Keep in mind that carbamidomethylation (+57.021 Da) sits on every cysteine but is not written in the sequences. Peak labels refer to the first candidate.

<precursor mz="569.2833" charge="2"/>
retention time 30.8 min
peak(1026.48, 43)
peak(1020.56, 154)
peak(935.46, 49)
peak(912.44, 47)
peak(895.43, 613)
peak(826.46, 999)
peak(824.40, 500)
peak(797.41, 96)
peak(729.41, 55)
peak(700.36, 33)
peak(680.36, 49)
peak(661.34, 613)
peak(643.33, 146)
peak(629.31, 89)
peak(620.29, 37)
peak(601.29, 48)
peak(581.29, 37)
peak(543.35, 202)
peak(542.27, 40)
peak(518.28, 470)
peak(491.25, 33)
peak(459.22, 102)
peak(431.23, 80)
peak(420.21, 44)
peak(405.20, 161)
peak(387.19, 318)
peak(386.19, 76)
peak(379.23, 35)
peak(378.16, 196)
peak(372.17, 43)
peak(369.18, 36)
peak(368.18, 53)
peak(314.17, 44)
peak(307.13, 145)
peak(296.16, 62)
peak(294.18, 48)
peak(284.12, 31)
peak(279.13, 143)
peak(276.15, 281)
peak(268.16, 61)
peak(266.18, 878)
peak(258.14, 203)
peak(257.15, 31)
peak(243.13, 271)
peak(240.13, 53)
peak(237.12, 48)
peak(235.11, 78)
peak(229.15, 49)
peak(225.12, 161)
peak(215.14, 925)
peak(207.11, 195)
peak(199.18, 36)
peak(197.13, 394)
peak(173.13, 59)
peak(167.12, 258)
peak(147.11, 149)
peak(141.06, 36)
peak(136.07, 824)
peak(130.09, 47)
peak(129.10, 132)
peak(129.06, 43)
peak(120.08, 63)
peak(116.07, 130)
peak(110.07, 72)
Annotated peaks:
- y_1, 147.11
- y_2, 276.15
- y_3, 405.20
- y_4, 518.28
- y_5, 661.34
- y_6, 824.40
- y_7, 895.43
- b_2, 243.13
- b_3, 314.17
- b_5, 620.29
- y_1-H2O, 129.10
- y_1-NH3, 130.09
- y_2-H2O, 258.14
- y_3-H2O, 387.19
- y_5-H2O, 643.33
- b_2-H2O, 225.12
- b_3-H2O, 296.16
- b_4-H2O, 459.22
- a_2, 215.14
- internal AY-CO, 207.11
- internal E(+14.02)L-CO, 229.15
- internal AY, 235.11
- internal E(+14.02)L, 257.15
- internal YE(+14.02)-CO, 279.13
- internal YE(+14.02), 307.13
- internal E(+14.02)LE-H2O, 368.18
- internal LEE, 372.17
- internal AYE(+14.02), 378.16
- internal E(+14.02)LE, 386.19
- internal YE(+14.02)L, 420.21
- internal LAYE(+14.02), 491.25
- Imm-Y, 136.07
Candidate: ELAYE(+14.02)LEEK, 90%
Chemical formula: C51H80N10O19
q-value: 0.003
Taxon: Flavobacterium johnsoniae
Measured neutral mass: 1136.552 Da
Residues the ladder does not order: E1-L2

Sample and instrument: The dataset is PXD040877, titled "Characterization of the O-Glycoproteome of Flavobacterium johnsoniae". The specimen is from Flavobacterium johnsoniae UW101. The proteins had been digested by trypsin. Instrument used: Orbitrap Fusion Lumos.